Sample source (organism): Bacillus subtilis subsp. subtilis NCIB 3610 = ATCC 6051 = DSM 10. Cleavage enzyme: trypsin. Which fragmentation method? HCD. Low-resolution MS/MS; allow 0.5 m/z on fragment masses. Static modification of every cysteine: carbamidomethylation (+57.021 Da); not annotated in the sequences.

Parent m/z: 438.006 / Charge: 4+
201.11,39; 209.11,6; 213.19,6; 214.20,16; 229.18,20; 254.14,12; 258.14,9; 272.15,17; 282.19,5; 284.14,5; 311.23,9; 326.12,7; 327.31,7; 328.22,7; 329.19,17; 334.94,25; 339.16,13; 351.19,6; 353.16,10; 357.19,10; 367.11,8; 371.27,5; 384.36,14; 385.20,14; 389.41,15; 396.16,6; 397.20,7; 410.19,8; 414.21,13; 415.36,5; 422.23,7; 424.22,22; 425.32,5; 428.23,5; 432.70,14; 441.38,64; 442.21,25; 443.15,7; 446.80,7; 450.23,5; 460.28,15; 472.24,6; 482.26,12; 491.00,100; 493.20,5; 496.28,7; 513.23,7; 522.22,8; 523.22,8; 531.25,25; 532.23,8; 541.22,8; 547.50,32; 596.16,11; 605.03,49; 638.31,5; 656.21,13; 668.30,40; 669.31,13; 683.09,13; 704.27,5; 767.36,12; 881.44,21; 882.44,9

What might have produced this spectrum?
* LASLGVDLVNVHAAGGKK (firm)

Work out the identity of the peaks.
254.14 -> b3-H2O | 258.14 -> y2-NH3 | 272.15 -> b3 | 334.94 -> y7^2 | 357.19 -> a4 | 367.11 -> b4-H2O | 371.27 -> y4-H2O | 384.36 -> y8^2 | 385.20 -> b4 | 414.21 -> a5 | 424.22 -> b5-H2O | 425.32 -> b5-H2O isotope | 441.38 -> y9^2 | 460.28 -> y5 | 491.00 -> y10^2 | 531.25 -> y6 | 541.22 -> b6 or b11^2 | 547.50 -> y11^2 | 605.03 -> y12^2 | 638.31 -> b7-H2O | 656.21 -> b7 | 668.30 -> y7 | 669.31 -> y7 isotope | 683.09 -> y14^2 | 767.36 -> y8 | 881.44 -> y9 | 882.44 -> y9 isotope

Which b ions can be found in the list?
b3, b4 and b7.

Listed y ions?
y5, y6, y7, y8, y9, y10, y11, y12 and y14.

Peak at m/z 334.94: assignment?
The peak at m/z 334.94 belongs to y7^2, i.e. the last 7 residues (HAAGGKK), charge 2+.

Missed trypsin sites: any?
1, namely after K17.